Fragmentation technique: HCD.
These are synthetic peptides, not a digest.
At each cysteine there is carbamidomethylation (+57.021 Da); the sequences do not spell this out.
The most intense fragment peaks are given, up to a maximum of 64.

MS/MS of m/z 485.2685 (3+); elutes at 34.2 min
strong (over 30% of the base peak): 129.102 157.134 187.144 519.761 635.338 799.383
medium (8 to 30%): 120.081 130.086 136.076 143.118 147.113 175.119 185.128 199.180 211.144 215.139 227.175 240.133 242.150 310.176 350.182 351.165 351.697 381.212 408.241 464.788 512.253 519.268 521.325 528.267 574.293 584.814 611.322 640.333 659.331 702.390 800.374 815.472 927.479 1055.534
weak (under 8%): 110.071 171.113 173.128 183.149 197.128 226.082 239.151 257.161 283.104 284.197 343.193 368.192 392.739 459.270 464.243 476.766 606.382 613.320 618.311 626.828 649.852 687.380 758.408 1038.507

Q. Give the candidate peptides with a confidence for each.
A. ALTLQKGMVMAYK, very strong, 99%

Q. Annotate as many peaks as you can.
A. 129.102 (y(1)-H2O); 130.086 (y(1)-NH3); 136.076 (immonium Y); 147.113 (y(1)); 157.134 (a(2)); 185.128 (b(2)); 187.144 (int. LT-CO); 197.128 (int. LT-H2O); 215.139 (int. LT); 242.150 (int. LQ); 257.161 (int. QK); 310.176 (y(2)); 381.212 (y(3)); 464.243 (y(8)²⁺); 512.253 (y(4)); 519.761 (y(9)-NH3²⁺); 528.267 (y(9)²⁺); 584.814 (y(10)²⁺); 611.322 (y(5)); 626.828 (y(11)-NH3²⁺); 635.338 (y(11)²⁺); 799.383 (y(7)); 927.479 (y(8)); 1038.507 (y(9)-NH3); 1055.534 (y(9))

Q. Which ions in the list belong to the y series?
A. y1, y2, y3, y4, y5, y7, y8, y9, y10 and y11.

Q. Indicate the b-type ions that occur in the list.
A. b2.

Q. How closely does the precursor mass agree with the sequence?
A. Error +0.3 ppm vs. calculated m/z 485.2684.

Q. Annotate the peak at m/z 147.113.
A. That peak, m/z 147.113, is y(1): the last residue (K), charge 1+.